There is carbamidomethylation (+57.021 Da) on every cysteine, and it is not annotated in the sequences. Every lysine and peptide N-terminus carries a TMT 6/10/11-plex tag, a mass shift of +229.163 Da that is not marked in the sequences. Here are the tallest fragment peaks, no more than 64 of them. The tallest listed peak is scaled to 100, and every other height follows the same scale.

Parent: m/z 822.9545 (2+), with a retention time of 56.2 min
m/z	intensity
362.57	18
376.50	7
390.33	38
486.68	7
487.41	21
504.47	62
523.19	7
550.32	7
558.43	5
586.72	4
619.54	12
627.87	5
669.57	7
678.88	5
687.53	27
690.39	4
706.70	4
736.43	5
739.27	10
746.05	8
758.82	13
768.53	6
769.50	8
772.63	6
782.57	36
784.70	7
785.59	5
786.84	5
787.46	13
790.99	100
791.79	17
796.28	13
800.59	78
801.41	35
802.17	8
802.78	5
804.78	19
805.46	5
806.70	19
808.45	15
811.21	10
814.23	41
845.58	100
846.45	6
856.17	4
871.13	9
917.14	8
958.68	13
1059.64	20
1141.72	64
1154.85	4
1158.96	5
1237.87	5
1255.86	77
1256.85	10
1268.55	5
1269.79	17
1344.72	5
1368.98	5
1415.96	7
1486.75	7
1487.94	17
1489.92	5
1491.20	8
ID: CPVTIPEDQK
Reliability: very high, 99%
Bond coverage: 8 of 9
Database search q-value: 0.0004
Species: Mus musculus
Peak annotations:
* 845.58 = y5
* 800.59 = b5
* 1255.86 = y9
* 1141.72 = b8
* 504.47 = y2
* 814.23 = precursor-H2O 2+
* 390.33 = b1
* 782.57 = b5-H2O
* 801.41 = b5 13C
* 687.53 = b4
* 487.41 = b2
* 1059.64 = y7
* 1269.79 = b9
* 958.68 = y6
* 619.54 = y3
* 1256.85 = y9 13C
* 669.57 = b4-H2O
* 376.50 = y1
* 846.45 = y5 13C
* 772.63 = a5
* 558.43 = a3
* 1237.87 = y9-H2O

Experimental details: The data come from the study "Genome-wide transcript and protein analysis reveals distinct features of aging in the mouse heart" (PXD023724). This one is from Mus musculus. Cross-sectional aging study of hearts from genetically diverse Diversity Outbred mice at 6, 12 and 18 months of age, combining transcriptome and TMT proteome data to find age-related changes and genetic loci modulating them. Ten mice of mixed age and sex were labelled per TMT 10-plex batch, and each batch was fractionated. Sample details: strain: Diversity Outbred; material: heart; mixed in run: 10 mice of ages 6, 12 and 18 months, both sexes. For digestion, trypsin was used. Instrument used: Orbitrap Fusion. Fragmentation used: CID. Low-resolution MS/MS; allow 0.5 m/z on fragment masses.